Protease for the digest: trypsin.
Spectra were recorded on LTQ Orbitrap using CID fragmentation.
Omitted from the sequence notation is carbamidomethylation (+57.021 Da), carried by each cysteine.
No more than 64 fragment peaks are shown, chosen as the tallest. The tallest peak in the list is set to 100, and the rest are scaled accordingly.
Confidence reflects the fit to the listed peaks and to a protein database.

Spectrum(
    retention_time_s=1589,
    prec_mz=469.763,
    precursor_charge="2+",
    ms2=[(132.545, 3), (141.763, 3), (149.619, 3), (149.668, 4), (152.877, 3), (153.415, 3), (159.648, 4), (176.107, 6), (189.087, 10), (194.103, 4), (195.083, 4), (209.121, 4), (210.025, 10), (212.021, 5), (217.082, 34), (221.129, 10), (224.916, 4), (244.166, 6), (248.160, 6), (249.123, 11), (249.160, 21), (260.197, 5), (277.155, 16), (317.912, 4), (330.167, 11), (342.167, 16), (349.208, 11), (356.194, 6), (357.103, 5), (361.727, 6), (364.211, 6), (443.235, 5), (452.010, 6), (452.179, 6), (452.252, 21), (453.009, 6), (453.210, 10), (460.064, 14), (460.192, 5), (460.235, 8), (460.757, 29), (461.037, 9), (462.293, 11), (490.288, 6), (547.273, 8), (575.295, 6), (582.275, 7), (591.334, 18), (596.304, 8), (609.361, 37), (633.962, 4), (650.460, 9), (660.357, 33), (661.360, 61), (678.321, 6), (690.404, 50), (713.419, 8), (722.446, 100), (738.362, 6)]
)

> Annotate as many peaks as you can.
a2 (189.087); b2 (217.082); y2 (248.160); b3 (330.167); y3 (349.208); y6++ (361.727); prec-H2O++ (460.757); y4 (462.293); y5 (609.361); y6 (722.446)

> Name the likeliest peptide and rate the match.
  SELFITTK 98%

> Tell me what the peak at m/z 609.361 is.
mz=609.361; ion=y5; description=the last 5 residues (FITTK), charge 1+

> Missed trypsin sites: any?
Missed cleavages: none.

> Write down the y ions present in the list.
y2, y3, y4, y5 and y6.